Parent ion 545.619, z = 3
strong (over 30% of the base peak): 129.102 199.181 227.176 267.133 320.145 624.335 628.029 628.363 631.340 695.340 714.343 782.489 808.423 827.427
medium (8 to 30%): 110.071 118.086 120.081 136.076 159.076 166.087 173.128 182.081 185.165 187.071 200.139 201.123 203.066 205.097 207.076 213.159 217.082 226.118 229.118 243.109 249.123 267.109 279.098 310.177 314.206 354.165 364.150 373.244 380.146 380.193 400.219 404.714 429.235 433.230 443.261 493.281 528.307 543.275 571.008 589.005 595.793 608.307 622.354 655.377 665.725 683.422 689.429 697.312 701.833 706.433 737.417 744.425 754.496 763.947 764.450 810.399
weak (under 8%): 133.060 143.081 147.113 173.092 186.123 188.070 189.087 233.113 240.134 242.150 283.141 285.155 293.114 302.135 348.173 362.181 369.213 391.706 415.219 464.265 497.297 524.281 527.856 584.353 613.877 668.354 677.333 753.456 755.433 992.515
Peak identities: y1 (147.113), y4 (493.281), y5 (608.307), y6 (695.340), y6++ (348.173), y7 (808.423), y7++ (404.714), b5 (543.275), b7 (714.343), b8 (827.427), y1-H2O (129.102), y6-CH4SO (631.340), y6-H2O (677.333), y7-CH4SO (744.425), b3-H2O (283.141), b7-NH3 (697.312), b8-NH3 (810.399), internal-IGN (285.155), internal-IIS (314.206), internal-IISD (429.235)
Best candidate: GDKEIGNIISDAM[Oxidation]KK [99%]
Modified residues: oxidation on M13
Intensity explained: 31%
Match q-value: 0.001
Precursor neutral mass: 1633.835 Da
Stretches of unproven order: G1-I5, G6-N7, A12-K14

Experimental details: Species sampled: Homo sapiens. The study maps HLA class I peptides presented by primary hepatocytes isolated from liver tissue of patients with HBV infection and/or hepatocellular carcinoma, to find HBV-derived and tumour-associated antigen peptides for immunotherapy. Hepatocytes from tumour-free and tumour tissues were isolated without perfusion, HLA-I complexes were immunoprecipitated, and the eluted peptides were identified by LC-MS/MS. Sample conditions: extract: HLA-I bound peptides (immunoprecipitation). The peptides went into the measurement without being digested by a protease. Fragment spectra were generated by HCD and measured on Orbitrap Fusion Lumos.